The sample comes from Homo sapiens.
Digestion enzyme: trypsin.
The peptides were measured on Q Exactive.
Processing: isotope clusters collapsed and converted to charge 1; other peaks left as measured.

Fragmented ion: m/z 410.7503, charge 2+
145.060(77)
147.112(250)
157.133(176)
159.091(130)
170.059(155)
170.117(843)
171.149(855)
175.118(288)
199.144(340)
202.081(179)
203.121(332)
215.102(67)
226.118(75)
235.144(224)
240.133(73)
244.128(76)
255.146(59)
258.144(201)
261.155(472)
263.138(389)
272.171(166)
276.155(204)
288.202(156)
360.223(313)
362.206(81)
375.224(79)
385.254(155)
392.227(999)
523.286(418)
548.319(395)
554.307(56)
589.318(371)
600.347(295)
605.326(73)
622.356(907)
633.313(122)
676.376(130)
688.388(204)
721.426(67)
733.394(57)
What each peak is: 147.112 (y1 +K) | 261.155 (y2 +N) | 360.223 (y3 +V) | 523.286 (y4 +Y) | 622.356 (y5 +V) | 721.426 (y6 +V) | 199.144 (b2 +VV) | 244.128 (y2-NH3) | 605.326 (y5-NH3) | 171.149 (a2) | 362.206 (internal VVY)
Putative peptide: VVVYVNK 0.99
Mods: none
Chemical formula: C39H65N9O10
Monoisotopic mass: 819.4854 Da
Error: +0.7 ppm
Share of listed intensity explained: 37%
From protein: Elongation factor Tu, mitochondrial (TUFM, P49411)
Organism: Homo sapiens
Precursor neutral mass: 819.486 Da
Order not fixed by the main ion series: none